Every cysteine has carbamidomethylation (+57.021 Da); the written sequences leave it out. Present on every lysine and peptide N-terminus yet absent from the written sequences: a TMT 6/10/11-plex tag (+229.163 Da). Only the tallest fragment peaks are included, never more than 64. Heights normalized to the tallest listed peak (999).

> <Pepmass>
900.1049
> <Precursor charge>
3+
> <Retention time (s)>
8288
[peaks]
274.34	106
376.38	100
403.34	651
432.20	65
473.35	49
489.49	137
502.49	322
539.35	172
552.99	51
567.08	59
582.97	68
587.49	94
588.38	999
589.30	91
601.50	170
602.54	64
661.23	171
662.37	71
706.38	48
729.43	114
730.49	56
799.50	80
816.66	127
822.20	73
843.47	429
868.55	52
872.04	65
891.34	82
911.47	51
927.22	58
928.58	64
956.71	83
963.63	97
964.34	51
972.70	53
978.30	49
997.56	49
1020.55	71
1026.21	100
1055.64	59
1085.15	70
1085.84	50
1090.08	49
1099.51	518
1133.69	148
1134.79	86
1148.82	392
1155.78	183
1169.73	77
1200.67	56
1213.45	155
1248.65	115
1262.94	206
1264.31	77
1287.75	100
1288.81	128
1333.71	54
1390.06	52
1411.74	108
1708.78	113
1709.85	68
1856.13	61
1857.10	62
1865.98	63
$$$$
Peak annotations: 274.34 y(2) +VR, 403.34 y(3) +E, 502.49 y(4) +V, 601.50 y(5) +V, 729.43 y(6) +Q, 843.47 y(7) +N, 956.71 y(8) +I, 1085.84 y(9) +E, 1200.67 y(10) +D, 1287.75 y(11) +S, 868.55 y(15)^2+, 432.20 b(2) +AM, 489.49 b(3) +G, 588.38 b(4) +V, 816.66 b(6) +PM, 963.63 b(7) +M[+15.9949], 1020.55 b(8) +G, 1133.69 b(9) +L, 1248.65 b(10) +D, 1411.74 b(11) +Y, 706.38 b(11)^2+, 872.04 b(14)^2+ +SDE, 1856.13 b(15) +I, 928.58 b(15)^2+, 1148.82 b(19)^2+, 1213.45 b(20)^2+ +E, 1262.94 b(21)^2+ +V, 1865.98 y(16)-NH3, 1090.08 b(18)-H2O^2+, 589.30 b(4) M+1, 602.54 y(5) M+1, 730.49 y(6) M+1, 1134.79 b(9) M+1, 1857.10 b(15) M+1
Sequence: AMGVPMM[+15.9949]GLDYSDEINQVVEVR, probable, 85% or AMGVPM[+15.9949]MGLDYSDEINQVVEVR, outside chance, 10%
These differ only in where the modification sits.
Chemical formula: C112[13C]4H189N28[15N]O38S3; Theoretical neutral mass: 2697.3015 Da; Precursor error: -3.2 ppm; Share of listed intensity explained: 65%; Source protein: Pregnancy zone protein (Pzp, Q61838); Residues: 719-740; Stretches of unproven order: A1-M2, P5-M6

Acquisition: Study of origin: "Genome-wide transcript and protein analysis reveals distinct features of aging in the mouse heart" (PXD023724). Organism: Mus musculus. Sample conditions: strain: Diversity Outbred; material: heart; mixed in run: 10 mice of ages 6, 12 and 18 months, both sexes. Protease for the digest: trypsin. Spectra from Orbitrap Fusion, fragmentation method CID. The fragment scans are low resolution (about ±0.5 m/z).